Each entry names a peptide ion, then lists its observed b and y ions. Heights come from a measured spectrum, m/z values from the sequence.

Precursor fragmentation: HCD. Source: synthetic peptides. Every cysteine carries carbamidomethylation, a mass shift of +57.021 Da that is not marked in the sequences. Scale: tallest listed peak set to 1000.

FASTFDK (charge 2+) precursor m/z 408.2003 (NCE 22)
* 147.113:55 [y1]
* 219.113:398 [b2]
* 262.140:54 [y2]
* 299.148:7 [y5^2+]
* 306.145:25 [b3]
* 407.193:6 [b4]
* 409.208:68 [y3]
* 510.256:73 [y4]
* 597.288:1000 [y5]
* 668.325:368 [y6]

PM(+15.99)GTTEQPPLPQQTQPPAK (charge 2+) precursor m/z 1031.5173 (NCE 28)
* 245.095:117 [b2]
* 302.117:45 [b3]
* 315.203:43 [y3]
* 403.165:84 [b4]
* 412.255:801 [y4]
* 504.212:72 [b5]
* 633.255:126 [b6]
* 651.364:52 [y12^2+]
* 761.313:553 [b7]
* 769.420:53 [y7]
* 858.366:61 [b8]
* 994.532:411 [y9]
* 1068.503:189 [b10]
* 1204.668:112 [y11]
* 1301.721:1000 [y12]
* 1650.779:104 [b15]

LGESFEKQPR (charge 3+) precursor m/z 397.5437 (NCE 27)
* 171.113:37 [b2]
* 175.119:18 [y1]
* 264.666:10 [y4^2+]
* 272.172:121 [y2]
* 329.188:12 [y5^2+]
* 387.187:4 [b4]
* 400.230:96 [y3]
* 402.722:80 [y6^2+]
* 446.238:287 [y7^2+]
* 510.759:87 [y8^2+]
* 528.325:137 [y4]
* 539.270:1000 [y9^2+]
* 657.368:120 [y5]
* 804.436:55 [y6]
* 891.468:83 [y7]

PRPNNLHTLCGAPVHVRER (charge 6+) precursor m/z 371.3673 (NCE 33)
* 127.584:16 [b2^2+]
* 175.119:271 [y1]
* 233.132:50 [b4^2+]
* 254.161:216 [b2]
* 277.152:51 [b7^3+]
* 280.169:111 [y4^2+]
* 290.154:42 [b5^2+]
* 298.175:129 [y7^3+]
* 304.162:51 [y2]
* 310.835:56 [b8^3+]
* 346.696:28 [b6^2+]
* 348.530:37 [b9^3+]
* 348.699:605 [y5^2+]
* 398.233:396 [y6^2+]
* 415.225:203 [b7^2+]
* 446.759:1000 [y7^2+]
* 460.263:29 [y3]
* 465.257:54 [b4]
* 465.749:364 [b8^2+]
* 482.278:67 [y8^2+]
* 510.789:158 [y9^2+]
* 522.291:122 [b9^2+]
* 559.331:63 [y4]
* 579.300:166 [b5]
* 590.804:75 [y10^2+]
* 602.306:20 [b10^2+]
* 630.817:56 [b11^2+]
* 647.346:18 [y11^2+]
* 692.384:210 [b6]
* 696.390:49 [y5]
* 697.870:16 [y12^2+]
* 795.458:15 [y6]
* 829.443:27 [b7]

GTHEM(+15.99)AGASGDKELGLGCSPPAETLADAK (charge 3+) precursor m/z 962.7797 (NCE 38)
* 147.113:333 [y1]
* 159.076:110 [b2]
* 218.150:1000 [y2]
* 296.135:423 [b3]
* 333.177:212 [y3]
* 404.214:243 [y4]
* 425.178:546 [b4]
* 458.243:56 [y9^2+]
* 517.298:156 [y5]
* 572.213:163 [b5]
* 618.346:221 [y6]
* 643.250:193 [b6]
* 644.267:128 [b13^2+]
* 700.272:98 [b7]
* 747.388:87 [y7]
* 771.309:109 [b8]
* 818.425:95 [y8]
* 858.341:119 [b9]
* 915.478:313 [y9]
* 1012.531:692 [y10]
* 1030.389:137 [b11]
* 1099.563:121 [y11]
* 1316.615:163 [y13]

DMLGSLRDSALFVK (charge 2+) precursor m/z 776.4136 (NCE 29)
* 147.113:559 [y1]
* 246.181:536 [y2]
* 247.075:203 [b2]
* 360.159:50 [b3]
* 393.250:313 [y3]
* 417.180:17 [b4]
* 504.212:11 [b5]
* 506.334:70 [y4]
* 523.750:102 [b10^2+]
* 580.292:162 [b11^2+]
* 596.838:65 [y11^2+]
* 653.380:130 [y12^2+]
* 653.827:84 [b12^2+]
* 664.403:110 [y6]
* 703.361:36 [b13^2+]
* 718.900:571 [y13^2+]
* 773.397:55 [b7]
* 779.430:42 [y7]
* 888.424:133 [b8]
* 935.531:51 [y8]
* 975.456:17 [b9]
* 1046.494:417 [b10]
* 1048.615:19 [y9]
* 1135.647:37 [y10]
* 1159.578:1000 [b11]
* 1192.668:130 [y11]
* 1305.753:38 [y12]
* 1306.646:919 [b12]
* 1405.714:424 [b13]